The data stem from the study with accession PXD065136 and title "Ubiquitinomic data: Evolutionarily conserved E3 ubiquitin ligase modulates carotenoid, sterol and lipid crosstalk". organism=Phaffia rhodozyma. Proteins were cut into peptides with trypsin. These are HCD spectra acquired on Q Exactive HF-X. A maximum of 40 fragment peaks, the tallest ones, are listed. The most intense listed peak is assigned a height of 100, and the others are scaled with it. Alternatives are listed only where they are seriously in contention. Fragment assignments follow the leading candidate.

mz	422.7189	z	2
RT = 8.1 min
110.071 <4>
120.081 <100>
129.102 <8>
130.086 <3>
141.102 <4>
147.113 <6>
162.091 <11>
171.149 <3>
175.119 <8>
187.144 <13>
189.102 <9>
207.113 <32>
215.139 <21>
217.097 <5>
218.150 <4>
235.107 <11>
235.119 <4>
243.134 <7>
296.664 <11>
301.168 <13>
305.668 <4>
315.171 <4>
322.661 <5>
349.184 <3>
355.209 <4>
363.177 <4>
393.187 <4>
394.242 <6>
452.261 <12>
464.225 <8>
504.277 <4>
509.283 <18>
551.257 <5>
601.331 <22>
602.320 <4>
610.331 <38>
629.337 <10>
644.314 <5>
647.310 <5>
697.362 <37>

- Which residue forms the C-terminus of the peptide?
  Lysine (K).

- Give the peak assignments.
  y1 147.113, y2 218.150, y3 355.209, y4 452.261, y5 509.283, y6 610.331, y6^2 305.668, y7 697.362, y7^2 349.184, b2 235.107, y1-H2O 129.102, y1-NH3 130.086, y6-H2O^2 296.664, b2-H2O 217.097, a2 207.113, int PH 235.119, int GPHA 363.177, int TGPH 393.187, immonium H 110.071, immonium F 120.081

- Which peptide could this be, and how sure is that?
  FSTGPHAK 0.99

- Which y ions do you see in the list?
  y1, y2, y3, y4, y5, y6 and y7.

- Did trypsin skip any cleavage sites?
  It has none.